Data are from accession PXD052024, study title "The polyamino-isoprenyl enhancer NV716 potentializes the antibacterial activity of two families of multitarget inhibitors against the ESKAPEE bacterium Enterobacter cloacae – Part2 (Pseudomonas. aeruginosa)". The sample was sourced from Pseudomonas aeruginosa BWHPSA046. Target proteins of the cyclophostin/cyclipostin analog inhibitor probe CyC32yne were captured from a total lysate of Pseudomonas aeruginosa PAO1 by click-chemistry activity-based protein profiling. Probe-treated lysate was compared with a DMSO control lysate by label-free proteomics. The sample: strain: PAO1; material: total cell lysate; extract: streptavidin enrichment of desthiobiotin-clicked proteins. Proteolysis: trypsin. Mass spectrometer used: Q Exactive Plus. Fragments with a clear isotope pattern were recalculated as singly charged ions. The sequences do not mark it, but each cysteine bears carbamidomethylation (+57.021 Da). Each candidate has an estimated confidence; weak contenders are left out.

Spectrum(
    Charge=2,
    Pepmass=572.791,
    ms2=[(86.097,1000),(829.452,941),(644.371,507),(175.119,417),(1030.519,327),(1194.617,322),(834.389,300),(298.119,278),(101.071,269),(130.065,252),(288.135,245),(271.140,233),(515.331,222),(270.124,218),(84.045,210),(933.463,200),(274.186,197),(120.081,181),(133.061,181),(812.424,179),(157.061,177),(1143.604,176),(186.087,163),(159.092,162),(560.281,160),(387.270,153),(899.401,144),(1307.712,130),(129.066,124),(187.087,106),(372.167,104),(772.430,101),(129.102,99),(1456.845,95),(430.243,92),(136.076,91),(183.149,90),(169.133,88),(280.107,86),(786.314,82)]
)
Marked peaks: [(84.045, "E-H2O immonium"), (86.097, "L/I immonium"), (101.071, "Q immonium"), (159.092, "W immonium"), (175.119, "y_1"), (186.087, "int. GQ"), (274.186, "y_2"), (288.135, "a_2"), (298.119, "b_2-H2O"), (372.167, "int. WGQ"), (387.270, "y_3"), (515.331, "y_4"), (644.371, "y_5"), (772.430, "y_6"), (812.424, "y_7-NH3"), (829.452, "y_7")]
Best hit: EWGQEQLVR
Chance of being right: 99%
Also possible: nothing close
Explained intensity: 57%
Bond coverage: 7 of 8
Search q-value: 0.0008
Observed mass: 1143.567 Da